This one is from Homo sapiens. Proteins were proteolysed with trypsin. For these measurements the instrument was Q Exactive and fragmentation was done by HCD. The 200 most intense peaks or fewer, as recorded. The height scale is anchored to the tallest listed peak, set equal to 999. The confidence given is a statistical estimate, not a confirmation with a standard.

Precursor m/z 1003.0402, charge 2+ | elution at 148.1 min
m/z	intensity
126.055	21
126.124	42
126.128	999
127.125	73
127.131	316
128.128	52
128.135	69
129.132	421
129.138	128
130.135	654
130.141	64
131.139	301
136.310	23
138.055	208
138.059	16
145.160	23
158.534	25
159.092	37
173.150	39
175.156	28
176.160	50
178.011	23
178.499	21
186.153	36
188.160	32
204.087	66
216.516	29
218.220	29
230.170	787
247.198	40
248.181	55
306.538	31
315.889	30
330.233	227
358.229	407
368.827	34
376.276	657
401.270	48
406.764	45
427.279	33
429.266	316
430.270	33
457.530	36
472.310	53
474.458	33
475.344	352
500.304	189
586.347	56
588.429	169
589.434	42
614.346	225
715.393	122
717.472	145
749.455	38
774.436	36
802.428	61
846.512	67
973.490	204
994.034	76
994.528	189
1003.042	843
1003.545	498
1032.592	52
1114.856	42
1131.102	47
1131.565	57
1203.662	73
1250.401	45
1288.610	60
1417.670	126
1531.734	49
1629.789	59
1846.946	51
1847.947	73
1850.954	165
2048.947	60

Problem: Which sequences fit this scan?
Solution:
- [TMT6plex]-QAANTSGNWEELVK[TMT6plex] - 0.99

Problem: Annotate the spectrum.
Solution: 126.12 reporter ion, 126.13 reporter ion, 127.13 reporter ion, 127.13 reporter ion, 128.13 reporter ion, 128.14 reporter ion, 129.13 reporter ion, 129.14 reporter ion, 130.14 reporter ion, 130.14 reporter ion, 131.14 reporter ion, 159.09 imm(W), 230.17 cleaved tag, 330.23 a1, 358.23 b1, 376.28 y1, 401.27 a2, 429.27 b2, 430.27 b2 iso1, 472.31 a3, 475.34 y2, 500.30 b3, 586.35 a4, 588.43 y3, 589.43 y3 iso1, 614.35 b4, 715.39 b5, 717.47 y4, 774.44 a6, 802.43 b6, 846.51 y5, 973.49 b8, 994.03 p-18^2, 994.53 p-17^2, 1003.04 p^2, 1003.55 p^2 iso1, 1032.59 y6, 1203.66 y8, 1288.61 b10

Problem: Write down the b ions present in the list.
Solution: b1, b2, b3, b4, b5, b6, b8 and b10.